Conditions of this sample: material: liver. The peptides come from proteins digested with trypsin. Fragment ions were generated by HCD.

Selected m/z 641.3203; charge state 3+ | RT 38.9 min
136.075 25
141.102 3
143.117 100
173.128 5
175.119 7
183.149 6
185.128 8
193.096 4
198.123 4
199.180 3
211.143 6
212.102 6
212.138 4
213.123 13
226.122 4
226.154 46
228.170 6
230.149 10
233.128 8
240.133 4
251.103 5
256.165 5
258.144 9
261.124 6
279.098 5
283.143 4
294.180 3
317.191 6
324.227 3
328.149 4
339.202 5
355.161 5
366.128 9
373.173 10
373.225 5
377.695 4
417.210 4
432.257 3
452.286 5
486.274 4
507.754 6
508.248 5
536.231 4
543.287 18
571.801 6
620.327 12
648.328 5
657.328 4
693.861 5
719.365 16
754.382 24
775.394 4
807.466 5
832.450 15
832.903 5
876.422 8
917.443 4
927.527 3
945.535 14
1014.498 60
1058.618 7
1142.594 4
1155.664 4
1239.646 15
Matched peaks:
175.119	y1 +R
317.191	y3 +AA
543.287	y5 +PE
657.328	y6 +N
754.382	y7 +P
377.695	y7 2+
917.443	y8 +Y
1014.498	y9 +P
507.754	y9 2+
1142.594	y10 +K
571.801	y10 2+
1239.646	y11 +P
620.327	y11 2+
693.861	y12 2+ +F
775.394	y13 2+ +Y
832.903	y14 2+ +D
876.422	y15 2+ +S
258.144	b2 +(+57.02)-LS
373.173	b3 +D
536.231	b4 +Y
240.133	b2-H2O
355.161	b3-H2O
143.117	a1
230.149	a2
212.102	int(PN)
226.154	int(PK)
233.128	int(PY-CO)
251.103	int(DY-CO)
261.124	int(PY)
279.098	int(DY)
366.128	int(SDY)
373.225	int(FPK)
136.075	immonium Y
Candidate: (+57.02)-LSDYFPKPYPNPEAAR
Est. probability: 80%
Other candidates: another sequence or form (20%)
Neutral mass: 1920.939 Da